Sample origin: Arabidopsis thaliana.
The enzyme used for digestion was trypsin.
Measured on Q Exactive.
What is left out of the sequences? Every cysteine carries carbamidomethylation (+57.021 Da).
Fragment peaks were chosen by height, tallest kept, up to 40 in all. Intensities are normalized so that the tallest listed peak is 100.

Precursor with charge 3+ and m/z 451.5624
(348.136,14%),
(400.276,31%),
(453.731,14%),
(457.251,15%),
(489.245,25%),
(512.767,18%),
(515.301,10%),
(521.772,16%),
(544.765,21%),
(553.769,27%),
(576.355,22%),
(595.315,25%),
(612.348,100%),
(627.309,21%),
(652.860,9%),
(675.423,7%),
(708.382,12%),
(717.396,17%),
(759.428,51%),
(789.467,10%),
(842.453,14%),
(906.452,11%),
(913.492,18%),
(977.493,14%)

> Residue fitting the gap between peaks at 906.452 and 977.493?
Taking the difference yields 71.041, in agreement with alanine (A), residue mass 71.037.

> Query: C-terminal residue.
Arginine [R].

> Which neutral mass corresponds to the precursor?
1351.665 Da, obtained as 3 × (m/z − 1.00728).

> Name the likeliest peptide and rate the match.
- VFEAM[+15.9949]FPDKPR (high)

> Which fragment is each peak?
453.731 is y7²⁺; 457.251 is y8-CH4SO²⁺; 489.245 is y8²⁺; 515.301 is y4; 521.772 is y9-CH4SO²⁺; 544.765 is y9-H2O²⁺; 553.769 is y9²⁺; 595.315 is y5-NH3; 612.348 is y5; 627.309 is y10²⁺; 759.428 is y6; 842.453 is y7-CH4SO; 906.452 is y7; 913.492 is y8-CH4SO; 977.493 is y8

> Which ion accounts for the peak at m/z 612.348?
m/z 612.348 corresponds to y5, i.e. the last 5 residues (PDKPR), charge 1+.

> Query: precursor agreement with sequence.
Calculated m/z 451.5604 implies an error of +4.4 ppm.

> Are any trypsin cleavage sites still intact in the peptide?
Missed sites: 0.